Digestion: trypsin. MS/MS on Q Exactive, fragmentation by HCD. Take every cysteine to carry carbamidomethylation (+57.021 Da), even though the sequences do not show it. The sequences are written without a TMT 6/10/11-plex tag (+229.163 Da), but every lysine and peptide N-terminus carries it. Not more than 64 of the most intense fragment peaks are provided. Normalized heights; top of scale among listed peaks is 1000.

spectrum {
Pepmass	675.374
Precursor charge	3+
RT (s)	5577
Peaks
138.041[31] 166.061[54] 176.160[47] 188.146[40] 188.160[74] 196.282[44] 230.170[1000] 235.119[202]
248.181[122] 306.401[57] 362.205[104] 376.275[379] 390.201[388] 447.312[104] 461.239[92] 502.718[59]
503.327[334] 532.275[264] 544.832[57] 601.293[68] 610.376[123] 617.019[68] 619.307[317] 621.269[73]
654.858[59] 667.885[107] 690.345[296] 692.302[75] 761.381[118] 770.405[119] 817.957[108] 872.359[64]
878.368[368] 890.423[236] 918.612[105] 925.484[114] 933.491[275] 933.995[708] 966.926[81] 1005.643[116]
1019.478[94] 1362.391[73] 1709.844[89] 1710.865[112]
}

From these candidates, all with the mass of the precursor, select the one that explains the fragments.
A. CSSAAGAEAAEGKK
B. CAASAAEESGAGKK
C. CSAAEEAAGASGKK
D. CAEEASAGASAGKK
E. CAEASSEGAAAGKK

Option B.

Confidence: 99%
What each peak is: 230.17 whole tag; 362.21 a1; 376.28 y1; 390.20 b1; 461.24 b2; 503.33 y6^2; 532.28 b3; 601.29 b4-18; 619.31 b4; 667.89 y9^2; 690.35 b5; 761.38 b6; 817.96 y13^2; 890.42 b7; 918.61 y5; 1005.64 y6; 1019.48 b8